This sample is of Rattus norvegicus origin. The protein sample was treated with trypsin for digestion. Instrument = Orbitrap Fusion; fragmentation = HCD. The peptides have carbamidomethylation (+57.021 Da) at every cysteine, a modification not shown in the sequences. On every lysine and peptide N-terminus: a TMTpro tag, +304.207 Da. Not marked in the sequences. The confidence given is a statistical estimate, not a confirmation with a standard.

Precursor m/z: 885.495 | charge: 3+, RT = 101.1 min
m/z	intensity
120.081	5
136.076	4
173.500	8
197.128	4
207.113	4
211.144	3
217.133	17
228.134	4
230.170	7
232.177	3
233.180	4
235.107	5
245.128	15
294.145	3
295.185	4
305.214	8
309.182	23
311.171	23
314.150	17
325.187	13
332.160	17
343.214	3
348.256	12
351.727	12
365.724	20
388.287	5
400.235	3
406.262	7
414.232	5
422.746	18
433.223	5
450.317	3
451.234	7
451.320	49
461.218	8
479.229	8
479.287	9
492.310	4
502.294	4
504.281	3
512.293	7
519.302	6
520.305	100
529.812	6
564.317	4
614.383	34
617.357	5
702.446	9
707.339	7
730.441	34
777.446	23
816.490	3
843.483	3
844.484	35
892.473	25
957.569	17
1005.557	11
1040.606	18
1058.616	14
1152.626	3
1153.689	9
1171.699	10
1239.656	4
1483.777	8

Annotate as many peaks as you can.
520.305: b2
451.320: y1
844.484: b5
730.441: b4
614.383: y2
892.473: y4
777.446: y3
1040.606: b7-H2O
217.133: PF-CO internal
332.160: PFS internal
314.150: PFS-H2O internal
957.569: b6
245.128: PF internal
1058.616: b7
325.187: NPL internal
1005.557: y5
1171.699: b8
702.446: a4
1153.689: b8-H2O
479.229: PFSF internal
305.214: tag ion
1483.777: y9
707.339: PFSFID internal
406.262: b1
120.081: F immonium
235.107: FS internal
617.357: b3
207.113: FS-CO internal
228.134: LN internal
492.310: a2
136.076: Y immonium
1239.656: y7
502.294: b2-H2O
816.490: a5
1152.626: y6
211.144: PL internal

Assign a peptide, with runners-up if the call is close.
1. TNPLNITLPFSFIDYYK [high, 99%]

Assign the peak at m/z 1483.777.
The m/z 1483.777 peak is y9, meaning the last 9 residues (PFSFIDYYK), charge 1+.

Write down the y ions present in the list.
y1, y2, y3, y4, y5, y6, y7 and y9.